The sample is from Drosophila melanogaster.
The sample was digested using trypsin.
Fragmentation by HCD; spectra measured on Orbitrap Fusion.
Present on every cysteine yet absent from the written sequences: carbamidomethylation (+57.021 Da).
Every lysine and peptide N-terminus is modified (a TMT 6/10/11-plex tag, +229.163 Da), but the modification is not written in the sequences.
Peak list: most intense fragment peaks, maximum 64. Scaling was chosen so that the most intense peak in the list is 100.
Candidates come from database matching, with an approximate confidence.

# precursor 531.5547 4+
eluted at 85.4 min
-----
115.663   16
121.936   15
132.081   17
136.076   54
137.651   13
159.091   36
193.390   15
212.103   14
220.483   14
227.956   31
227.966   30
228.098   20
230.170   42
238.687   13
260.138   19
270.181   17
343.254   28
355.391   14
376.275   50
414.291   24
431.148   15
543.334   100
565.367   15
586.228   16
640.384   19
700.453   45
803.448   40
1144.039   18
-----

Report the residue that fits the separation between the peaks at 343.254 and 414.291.
For a gap of 71.037, the match is alanine (A), with residue mass 71.037.

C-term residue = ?
It is lysine (K).

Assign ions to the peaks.
  376.275 y1 +K
  700.453 y4 +PNL
  343.254 b1 +I
  414.291 b2 +A
  543.334 b3 +E
  640.384 b4 +P
  803.448 b5 +Y
  212.103 int(PN)
  136.076 immonium Y
  159.091 immonium W
  230.170 cleaved tag

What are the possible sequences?
IAEPYITWGYPNLK (0.99)

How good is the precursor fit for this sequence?
The calculated m/z comes out at 531.5540, for an error of +1.3 ppm.